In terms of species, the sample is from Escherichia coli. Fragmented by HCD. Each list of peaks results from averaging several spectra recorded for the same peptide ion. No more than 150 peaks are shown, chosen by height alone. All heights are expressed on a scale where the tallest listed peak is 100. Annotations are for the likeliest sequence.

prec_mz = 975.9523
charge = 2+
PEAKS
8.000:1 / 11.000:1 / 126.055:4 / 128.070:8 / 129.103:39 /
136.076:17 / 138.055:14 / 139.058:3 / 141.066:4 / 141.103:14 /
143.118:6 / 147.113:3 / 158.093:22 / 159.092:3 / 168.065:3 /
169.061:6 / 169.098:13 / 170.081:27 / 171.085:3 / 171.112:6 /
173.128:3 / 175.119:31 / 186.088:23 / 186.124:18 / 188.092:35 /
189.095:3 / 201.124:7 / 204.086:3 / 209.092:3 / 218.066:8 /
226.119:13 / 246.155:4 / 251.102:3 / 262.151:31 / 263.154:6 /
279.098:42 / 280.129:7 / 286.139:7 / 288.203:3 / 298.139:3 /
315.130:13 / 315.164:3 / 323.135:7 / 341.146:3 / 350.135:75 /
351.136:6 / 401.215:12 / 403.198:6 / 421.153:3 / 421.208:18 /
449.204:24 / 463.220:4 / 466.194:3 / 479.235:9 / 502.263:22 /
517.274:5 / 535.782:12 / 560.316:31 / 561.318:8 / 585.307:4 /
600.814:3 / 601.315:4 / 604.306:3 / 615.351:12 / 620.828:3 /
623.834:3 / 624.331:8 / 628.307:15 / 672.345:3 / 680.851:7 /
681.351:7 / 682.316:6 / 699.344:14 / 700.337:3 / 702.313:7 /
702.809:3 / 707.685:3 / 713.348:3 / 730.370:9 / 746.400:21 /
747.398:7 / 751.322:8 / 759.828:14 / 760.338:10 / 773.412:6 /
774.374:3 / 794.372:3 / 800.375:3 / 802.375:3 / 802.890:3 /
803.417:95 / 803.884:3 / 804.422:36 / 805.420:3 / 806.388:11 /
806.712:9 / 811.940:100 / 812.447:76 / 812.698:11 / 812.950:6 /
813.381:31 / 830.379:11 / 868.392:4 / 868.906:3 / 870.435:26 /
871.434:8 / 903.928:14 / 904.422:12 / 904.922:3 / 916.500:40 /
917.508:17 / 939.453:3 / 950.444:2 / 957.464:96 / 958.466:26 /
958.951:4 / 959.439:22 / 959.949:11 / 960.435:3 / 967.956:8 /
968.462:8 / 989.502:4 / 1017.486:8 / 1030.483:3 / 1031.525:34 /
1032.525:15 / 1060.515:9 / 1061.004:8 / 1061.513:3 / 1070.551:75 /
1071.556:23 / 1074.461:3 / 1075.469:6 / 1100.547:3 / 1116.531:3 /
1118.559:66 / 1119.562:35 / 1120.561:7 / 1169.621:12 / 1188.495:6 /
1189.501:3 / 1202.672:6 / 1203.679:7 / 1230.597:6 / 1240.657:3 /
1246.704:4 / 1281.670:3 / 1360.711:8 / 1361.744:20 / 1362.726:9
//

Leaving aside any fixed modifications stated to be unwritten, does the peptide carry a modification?
Yes. To be listed: oxidation on M3.

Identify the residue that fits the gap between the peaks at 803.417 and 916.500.
Peak-to-peak difference 113.083; matches leucine or isoleucine (L/I), residue mass 113.084.

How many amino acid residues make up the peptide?
The peptide is 17 residues long.

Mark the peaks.
158.093 y1-NH3 | 159.092 Imm-W | 175.119 y1 | 286.139 int(DIG) | 288.203 y2 | 560.316 y5 | 561.318 y5 M+1 | 623.834 y11++ | 672.345 y12-NH3++ | 680.851 y12++ | 681.351 y12++ M+1 | 746.400 y6 | 747.398 y6 M+1 | 794.372 y14-NH3++ | 802.890 y14++ | 803.417 y7 | 804.422 y7 M+1 | 805.420 y7 M+2 | 916.500 y8 | 917.508 y8 M+1 | 1031.525 y9 | 1032.525 y9 M+1 | 1100.547 y10-H2O | 1118.559 y10 | 1119.562 y10 M+1 | 1120.561 y10 M+2 | 1188.495 b11-NH3 | 1189.501 b11-NH3 M+1 | 1360.711 y12

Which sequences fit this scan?
QAM[+15.9949]EDNKSDIGWGSQIR
Confidence in the match: very high
Alternatives: n/a

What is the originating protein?
Peptide chain release factor RF2 (prfB, P07012), residues 308 to 324.

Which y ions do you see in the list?
y1, y2, y5, y6, y7, y8, y9, y10, y11, y12 and y14.